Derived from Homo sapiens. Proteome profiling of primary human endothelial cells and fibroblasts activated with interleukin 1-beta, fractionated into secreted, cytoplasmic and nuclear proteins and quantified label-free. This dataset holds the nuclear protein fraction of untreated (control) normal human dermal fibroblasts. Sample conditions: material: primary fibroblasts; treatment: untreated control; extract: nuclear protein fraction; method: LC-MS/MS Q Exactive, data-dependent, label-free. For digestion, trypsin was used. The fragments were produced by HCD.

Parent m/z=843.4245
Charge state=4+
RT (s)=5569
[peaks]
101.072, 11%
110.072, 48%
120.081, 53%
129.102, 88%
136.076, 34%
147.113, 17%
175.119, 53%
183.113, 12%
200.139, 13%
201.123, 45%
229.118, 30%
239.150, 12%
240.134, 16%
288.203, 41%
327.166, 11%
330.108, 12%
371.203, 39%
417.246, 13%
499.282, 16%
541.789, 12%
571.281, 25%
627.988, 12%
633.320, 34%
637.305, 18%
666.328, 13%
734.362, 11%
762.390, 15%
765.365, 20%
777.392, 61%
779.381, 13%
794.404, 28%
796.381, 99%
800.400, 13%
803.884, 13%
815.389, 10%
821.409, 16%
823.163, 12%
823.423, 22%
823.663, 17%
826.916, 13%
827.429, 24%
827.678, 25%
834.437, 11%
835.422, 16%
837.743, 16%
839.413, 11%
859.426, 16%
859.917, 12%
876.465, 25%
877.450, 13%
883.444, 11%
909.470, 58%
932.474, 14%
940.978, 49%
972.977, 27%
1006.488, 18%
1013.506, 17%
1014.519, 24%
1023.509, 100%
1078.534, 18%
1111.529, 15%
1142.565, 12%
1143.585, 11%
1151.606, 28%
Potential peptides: {"RVDAENRLQTM(+15.99)KEELDFQKNIYSEELR": "99%"}
PTMs: oxidation on M11 | Formula: C143H232N42O50S | Error: +1.9 ppm | Protein match: Prelamin-A/C (LMNA, P02545) | Organism: Homo sapiens | Observed mass: 3369.669 Da
Matched peaks:
immonium Q	101.072
b2-NH3++	120.081
immonium Y	136.076
y1	175.119
int. LD-CO	201.123
int. LD	229.118
b2-NH3	239.150
y2	288.203
b3	371.203
y3	417.246
b9++	541.789
b5	571.281
y5	633.320
b13++	794.404
y6	796.381
b20+++	821.409
b7-H2O	823.423
precursor-CH4SO++++	827.429
precursor-CH4SO++++ M+1	827.678
y14-H2O++	883.444
y7	909.470
b16++	972.977
y8-NH3	1006.488
y8	1023.509
y9	1151.606